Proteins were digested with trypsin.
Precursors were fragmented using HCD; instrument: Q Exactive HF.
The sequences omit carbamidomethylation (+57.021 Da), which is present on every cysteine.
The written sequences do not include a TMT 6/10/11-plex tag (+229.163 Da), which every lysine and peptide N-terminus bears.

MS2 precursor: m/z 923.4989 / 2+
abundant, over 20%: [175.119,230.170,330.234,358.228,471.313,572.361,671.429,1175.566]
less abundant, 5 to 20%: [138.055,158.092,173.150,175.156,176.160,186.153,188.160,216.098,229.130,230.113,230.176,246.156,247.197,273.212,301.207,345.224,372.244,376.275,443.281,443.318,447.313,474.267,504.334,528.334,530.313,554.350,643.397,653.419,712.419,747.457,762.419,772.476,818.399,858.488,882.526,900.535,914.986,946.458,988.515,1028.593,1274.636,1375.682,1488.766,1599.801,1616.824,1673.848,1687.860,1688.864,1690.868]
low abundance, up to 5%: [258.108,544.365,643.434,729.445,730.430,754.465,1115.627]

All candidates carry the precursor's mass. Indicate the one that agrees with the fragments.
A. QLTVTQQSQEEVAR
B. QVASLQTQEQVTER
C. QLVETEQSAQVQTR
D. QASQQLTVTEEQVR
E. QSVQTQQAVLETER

Choice A, QLTVTQQSQEEVAR.

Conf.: 0.99
Marked peaks:
y1-NH3	158.092
y1	175.119
QS internal	216.098
y2-NH3	229.130
TQ internal	230.113
whole tag	230.170
y2	246.156
QE internal	258.108
a1	330.234
y3	345.224
b1	358.228
a2	443.318
b2	471.313
y4	474.267
a3	544.365
b3-H2O	554.350
b3	572.361
a4	643.434
b4-H2O	653.419
b4	671.429
b5-H2O	754.465
b5	772.476
y7	818.399
b6-H2O	882.526
b6	900.535
prec-NH3²⁺	914.986
y8	946.458
b7	1028.593
b8	1115.627
y10	1175.566
y11	1274.636
y12	1375.682
y13	1488.766